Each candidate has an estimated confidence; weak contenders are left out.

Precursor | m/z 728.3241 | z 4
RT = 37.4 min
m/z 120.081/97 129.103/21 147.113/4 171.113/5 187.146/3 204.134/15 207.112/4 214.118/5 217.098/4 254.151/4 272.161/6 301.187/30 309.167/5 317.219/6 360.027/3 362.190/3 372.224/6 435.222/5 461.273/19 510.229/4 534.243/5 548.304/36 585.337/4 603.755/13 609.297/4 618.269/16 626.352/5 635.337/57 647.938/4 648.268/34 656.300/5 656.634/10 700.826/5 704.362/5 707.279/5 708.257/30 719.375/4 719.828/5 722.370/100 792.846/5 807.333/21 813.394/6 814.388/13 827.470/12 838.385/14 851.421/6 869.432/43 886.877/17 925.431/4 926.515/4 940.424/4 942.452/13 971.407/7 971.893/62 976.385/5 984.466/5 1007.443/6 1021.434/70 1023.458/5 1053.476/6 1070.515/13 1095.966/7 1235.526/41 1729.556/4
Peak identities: y1 +K = 147.113 | y2 +G = 204.134 | y3 +L = 317.219 | y5 +GS = 461.273 | y6 +S = 548.304 | y7 +S = 635.337 | y8 +S = 722.370 | y9 +F = 869.432 | y9++ = 435.222 | y17++ = 838.385 | b8 = 1021.434 | b10 +VD = 1235.526 | b10++ = 618.269 | b13++ +PHN[Deamidated] = 792.846 | b17++ = 971.893 | b17+++ = 648.268 | y1-H2O = 129.103 | y7-H2O++ = 309.167 | y8-H2O = 704.362 | y9-H2O = 851.421 | internal LG = 171.113 | imm. F = 120.081
Best candidate: MKEEMKEDVDPHN[Deamidated]GADDVFSSSGSLGK, probability 90%
PTMs: deamidation on N13 | Formula: C120H188N32O48S2 | Theoretical neutral mass: 2909.2695 Da | Precursor error: -0.8 ppm | Bond coverage: 12 of 26 | Protein: MRG/MORF4L-binding protein (MRGBP, Q9NV56) | Protein's organism: Homo sapiens | Order not shown by the fragments: M1-D8, V9-D10, P11-N13, G14-D17, G23-S24

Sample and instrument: The sample under study is from Homo sapiens. Peptide fragmentation: HCD.